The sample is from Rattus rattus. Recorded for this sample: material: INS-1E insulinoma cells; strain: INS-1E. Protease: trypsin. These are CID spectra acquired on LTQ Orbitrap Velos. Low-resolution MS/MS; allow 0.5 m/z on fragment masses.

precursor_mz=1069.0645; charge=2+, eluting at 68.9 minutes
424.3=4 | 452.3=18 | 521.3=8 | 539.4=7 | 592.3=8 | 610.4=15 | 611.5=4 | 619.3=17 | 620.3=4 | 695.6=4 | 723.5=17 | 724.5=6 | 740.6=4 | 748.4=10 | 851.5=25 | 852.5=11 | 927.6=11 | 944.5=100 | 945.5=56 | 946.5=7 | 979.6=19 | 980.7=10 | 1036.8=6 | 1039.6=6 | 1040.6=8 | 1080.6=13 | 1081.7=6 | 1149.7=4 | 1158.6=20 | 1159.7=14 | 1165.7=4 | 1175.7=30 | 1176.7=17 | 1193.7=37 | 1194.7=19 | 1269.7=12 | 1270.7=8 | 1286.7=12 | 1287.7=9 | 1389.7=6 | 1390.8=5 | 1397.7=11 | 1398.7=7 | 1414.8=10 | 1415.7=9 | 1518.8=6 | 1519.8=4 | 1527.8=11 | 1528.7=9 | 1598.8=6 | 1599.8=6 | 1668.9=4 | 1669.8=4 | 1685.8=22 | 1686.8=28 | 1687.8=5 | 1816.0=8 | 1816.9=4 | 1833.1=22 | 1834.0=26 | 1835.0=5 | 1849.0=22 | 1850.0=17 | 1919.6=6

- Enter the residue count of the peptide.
  Number of residues: 16.

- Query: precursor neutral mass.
  2136.114 Da, from (m/z − 1.00728) × 2.

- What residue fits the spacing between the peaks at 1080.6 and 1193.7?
  The separation is 113.1, consistent with leucine or isoleucine (L/I) at residue mass 113.1.

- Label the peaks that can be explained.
  y5 (619.3), y6 (748.4), y8 (944.5), y10 (1158.6), y11 (1286.7), y12 (1414.8), y13 (1527.8), y14 (1598.8), y15 (1685.8), b1 (452.3), b2 (539.4), b3 (610.4), b4 (723.5), b5 (851.5), b6 (979.6), b7 (1080.6), b8 (1193.7), b10 (1389.7), b11 (1518.8), b14 (1849.0), y9-H2O (1039.6), y9-NH3 (1040.6), y11-NH3 (1269.7), y12-NH3 (1397.7), y15-NH3 (1668.9), b2-H2O (521.3), b3-H2O (592.3), b8-H2O (1175.7), a1 (424.3), a4 (695.6), a8 (1165.7), b3 isotope (611.5), y5 isotope (620.3), b4 isotope (724.5), b5 isotope (852.5), y8 isotope (945.5), b6 isotope (980.7), b7 isotope (1081.7), y10 isotope (1159.7), b8-H2O isotope (1176.7), b8 isotope (1194.7), y11-NH3 isotope (1270.7), y11 isotope (1287.7), b10 isotope (1390.8), y12-NH3 isotope (1398.7), y12 isotope (1415.7), b11 isotope (1519.8), y13 isotope (1528.7), y14 isotope (1599.8), y15-NH3 isotope (1669.8), y15 isotope (1686.8), b14 isotope (1850.0)

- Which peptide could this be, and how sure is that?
  (+304.21)-FSALQQTLPVENTDNR
Confidence: high, 99%

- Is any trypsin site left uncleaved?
  No.